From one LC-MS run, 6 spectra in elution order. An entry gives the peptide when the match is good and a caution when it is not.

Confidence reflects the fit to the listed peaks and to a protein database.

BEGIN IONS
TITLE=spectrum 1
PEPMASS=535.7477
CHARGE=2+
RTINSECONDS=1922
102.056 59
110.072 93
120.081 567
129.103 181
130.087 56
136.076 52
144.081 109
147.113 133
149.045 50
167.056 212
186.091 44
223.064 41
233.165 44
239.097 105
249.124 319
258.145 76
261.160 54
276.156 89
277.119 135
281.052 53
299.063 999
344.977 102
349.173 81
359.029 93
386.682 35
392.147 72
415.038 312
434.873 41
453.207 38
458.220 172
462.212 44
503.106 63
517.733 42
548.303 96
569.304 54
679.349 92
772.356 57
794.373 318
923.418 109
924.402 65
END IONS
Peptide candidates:
1. FEDMAKSDK | confident
Mods: none; Protein match: High mobility group protein B2 (HMGB2, P26583)
Explained peaks: 120.081 = imm. F, 249.124 = a2, 794.373 = y7, 129.103 = y1-18, 277.119 = b2, 147.113 = y1, 923.418 = y8, 548.303 = y5, 679.349 = y6, 349.173 = y3, 392.147 = b3, 102.056 = imm. E, 130.087 = y1-17, 462.212 = y8(2+), 453.207 = y8-18(2+)

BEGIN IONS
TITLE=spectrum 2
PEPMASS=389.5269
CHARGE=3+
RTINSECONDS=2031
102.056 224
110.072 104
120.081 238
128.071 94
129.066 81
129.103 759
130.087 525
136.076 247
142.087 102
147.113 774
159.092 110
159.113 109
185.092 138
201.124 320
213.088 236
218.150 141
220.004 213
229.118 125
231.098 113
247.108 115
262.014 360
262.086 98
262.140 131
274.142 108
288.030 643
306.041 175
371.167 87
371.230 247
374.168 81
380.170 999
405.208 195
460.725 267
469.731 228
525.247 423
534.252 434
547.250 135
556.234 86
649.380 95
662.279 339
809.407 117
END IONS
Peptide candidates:
1. VEEC(cam)QRFAK | confident
Mods: carbamidomethylation on C4; Protein match: Plectin (PLEC, Q15149)
Explained peaks: 147.113 = y1, 129.103 = y1-18, 130.087 = y1-17, 534.252 = y8(2+), 525.247 = y8-18(2+), 201.124 = a2, 460.725 = y7-18(2+), 120.081 = imm. F, 469.731 = y7(2+), 102.056 = imm. E, 405.208 = y6(2+), 218.150 = y2, 229.118 = b2, 809.407 = y6, 649.380 = y5

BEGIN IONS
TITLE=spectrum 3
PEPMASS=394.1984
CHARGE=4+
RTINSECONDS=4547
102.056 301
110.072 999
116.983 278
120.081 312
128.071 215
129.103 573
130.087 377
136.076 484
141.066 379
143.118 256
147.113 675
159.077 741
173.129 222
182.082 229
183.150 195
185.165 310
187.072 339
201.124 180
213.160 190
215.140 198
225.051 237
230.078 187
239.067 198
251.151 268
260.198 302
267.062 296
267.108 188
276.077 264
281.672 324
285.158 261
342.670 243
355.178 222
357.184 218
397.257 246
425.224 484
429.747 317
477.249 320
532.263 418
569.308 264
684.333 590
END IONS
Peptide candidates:
1. NDAPLHEIN(deam)GDHLK | confident
Mods: deamidation on N9; Protein match: Glypican-4 (GPC4, O75487)
Explained peaks: 110.072 = imm. H, 147.113 = y1, 684.333 = y6, 129.103 = y1-18, 425.224 = y11(3+), 532.263 = y9(2+), 130.087 = y1-17, 477.249 = internal PLHE, 260.198 = y2, 102.056 = imm. E, 569.308 = y5, 285.158 = y5(2+), 397.257 = y3, 342.670 = y6(2+), 355.178 = y9(3+), 230.078 = b2

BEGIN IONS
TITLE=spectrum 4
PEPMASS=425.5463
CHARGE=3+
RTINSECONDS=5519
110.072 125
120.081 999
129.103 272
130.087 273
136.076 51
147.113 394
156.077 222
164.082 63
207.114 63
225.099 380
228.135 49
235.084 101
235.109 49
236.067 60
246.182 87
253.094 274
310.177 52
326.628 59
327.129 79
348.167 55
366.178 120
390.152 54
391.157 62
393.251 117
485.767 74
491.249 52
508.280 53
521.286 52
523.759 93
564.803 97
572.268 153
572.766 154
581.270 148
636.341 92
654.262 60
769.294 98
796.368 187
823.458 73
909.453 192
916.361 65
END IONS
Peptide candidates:
1. LN(deam)HLC(cam)GADFVK | confident
Mods: deamidation on N2 and carbamidomethylation on C5; Protein match: Phosphoacetylglucosamine mutase (PGM3, O95394)
Explained peaks: 120.081 = imm. F, 147.113 = y1, 225.099 = internal N(deam)H-28, 253.094 = internal N(deam)H, 130.087 = y1-17, 129.103 = y1-18, 909.453 = y8, 796.368 = y7, 572.766 = y10-18(2+) M+1, 572.268 = y10-18(2+), 581.270 = y10(2+), 110.072 = imm. H, 366.178 = b3, 393.251 = y3, 523.759 = y9(2+), 636.341 = y6, 246.182 = y2, 348.167 = b3-18, 508.280 = y4, 491.249 = y4-17

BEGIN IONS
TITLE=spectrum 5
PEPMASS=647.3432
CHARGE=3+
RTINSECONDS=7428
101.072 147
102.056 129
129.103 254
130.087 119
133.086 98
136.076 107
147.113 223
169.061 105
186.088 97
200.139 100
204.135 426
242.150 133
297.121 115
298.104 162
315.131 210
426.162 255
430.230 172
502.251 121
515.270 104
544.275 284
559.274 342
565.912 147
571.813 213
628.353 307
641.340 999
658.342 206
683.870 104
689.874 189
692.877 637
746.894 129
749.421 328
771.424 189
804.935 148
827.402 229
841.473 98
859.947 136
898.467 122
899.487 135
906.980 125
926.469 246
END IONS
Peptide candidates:
1. QGEQIEIIRITDNPEGK | confident
Mods: none; Protein match: FYN-binding protein 1 (FYB1, O15117)
Explained peaks: 641.340 = parent-18(3+), 692.877 = y12(2+), 204.135 = y2, 749.421 = y13(2+), 628.353 = y11(2+), 544.275 = y5, 426.162 = b4-17, 129.103 = y1-18, 147.113 = y1, 571.813 = y10(2+), 315.131 = b3, 689.874 = b12-18(2+), 430.230 = y4, 298.104 = b3-17, 804.935 = y14-17(2+), 101.072 = a1, 859.947 = b15-18(2+), 242.150 = internal QI, 102.056 = imm. E, 746.894 = b13-18(2+), 130.087 = y1-17, 297.121 = b3-18, 169.061 = b2-17, 683.870 = y12-18(2+), 515.270 = y9(2+), 186.088 = b2

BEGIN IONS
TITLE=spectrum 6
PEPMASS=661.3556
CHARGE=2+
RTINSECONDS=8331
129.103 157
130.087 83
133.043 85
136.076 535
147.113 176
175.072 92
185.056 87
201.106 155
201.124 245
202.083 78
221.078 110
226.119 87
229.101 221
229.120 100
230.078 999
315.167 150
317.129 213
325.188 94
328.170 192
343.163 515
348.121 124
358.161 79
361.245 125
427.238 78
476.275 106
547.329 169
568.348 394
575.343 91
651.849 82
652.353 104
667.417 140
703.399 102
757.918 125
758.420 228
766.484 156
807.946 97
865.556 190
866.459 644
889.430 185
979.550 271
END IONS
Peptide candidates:
1. NN(deam)LIYQVDTLK | tentative
2. N(deam)NLIYQVDTLK | tentative
These differ only in where the modification sits.
Protein match: Leucine-rich repeat flightless-interacting protein 2 (LRRFIP2, Q9Y608)
Explained peaks for the first candidate: 230.078 = b2, 866.459 = y7, 136.076 = imm. Y, 343.163 = b3, 979.550 = y8, 201.124 = internal N(deam)L-28, 147.113 = y1, 129.103 = y1-18, 315.167 = a3, 361.245 = y3, 476.275 = y4, 652.353 = parent-18(2+), 703.399 = y6, 229.120 = internal N(deam)L, 575.343 = y5, 130.087 = y1-17, 202.083 = a2

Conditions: Species sampled: Homo sapiens. Sample details: material: colorectal tissue, microdissected cells (FFPE); clinical group: adenoma. The protease used was trypsin. Fragmentation type: HCD.